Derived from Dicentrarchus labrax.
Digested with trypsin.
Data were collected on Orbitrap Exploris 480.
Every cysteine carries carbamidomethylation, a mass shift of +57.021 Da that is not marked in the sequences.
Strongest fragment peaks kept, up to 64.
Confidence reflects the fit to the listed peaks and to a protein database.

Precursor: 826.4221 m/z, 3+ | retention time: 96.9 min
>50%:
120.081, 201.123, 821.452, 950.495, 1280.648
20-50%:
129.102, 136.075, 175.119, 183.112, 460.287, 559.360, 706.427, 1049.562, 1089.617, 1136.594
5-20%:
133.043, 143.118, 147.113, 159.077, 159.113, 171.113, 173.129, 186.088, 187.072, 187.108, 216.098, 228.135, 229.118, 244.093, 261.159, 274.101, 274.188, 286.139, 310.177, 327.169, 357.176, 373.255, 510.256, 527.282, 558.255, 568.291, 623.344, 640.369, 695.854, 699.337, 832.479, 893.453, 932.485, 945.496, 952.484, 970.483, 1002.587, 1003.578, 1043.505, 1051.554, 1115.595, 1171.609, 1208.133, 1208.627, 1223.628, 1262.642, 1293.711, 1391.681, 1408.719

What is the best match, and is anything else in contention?
GLLNEIGGDTVQGSSVEDFVSVVR (0.99)

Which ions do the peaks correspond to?
- 175.119: y1
- 274.188: y2
- 373.255: y3
- 460.287: y4
- 559.360: y5
- 706.427: y6
- 821.452: y7
- 950.495: y8
- 1049.562: y9
- 1136.594: y10
- 1223.628: y11
- 1280.648: y12
- 1408.719: y13
- 171.113: b2
- 527.282: b5
- 640.369: b6
- 970.483: b10
- 932.485: y8-H2O
- 1262.642: y12-H2O
- 1391.681: y13-NH3
- 695.854: y13-H2O^2+
- 510.256: b5-NH3
- 623.344: b6-NH3
- 143.118: a2
- 159.113: int SV-CO
- 173.129: int TV-CO
- 183.112: int TV-H2O
- 186.088: int QG
- 187.108: int SV
- 201.123: int TV
- 216.098: int NE-CO
- 228.135: int LN
- 229.118: int VE
- 244.093: int NE
- 274.101: int GDT
- 357.176: int LNE
- 120.081: immonium F

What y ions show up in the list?
y1, y2, y3, y4, y5, y6, y7, y8, y9, y10, y11, y12 and y13.

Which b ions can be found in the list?
b2, b5, b6 and b10.

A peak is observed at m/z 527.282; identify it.
m/z 527.282 is b5: the first 5 residues (GLLNE), charge 1+.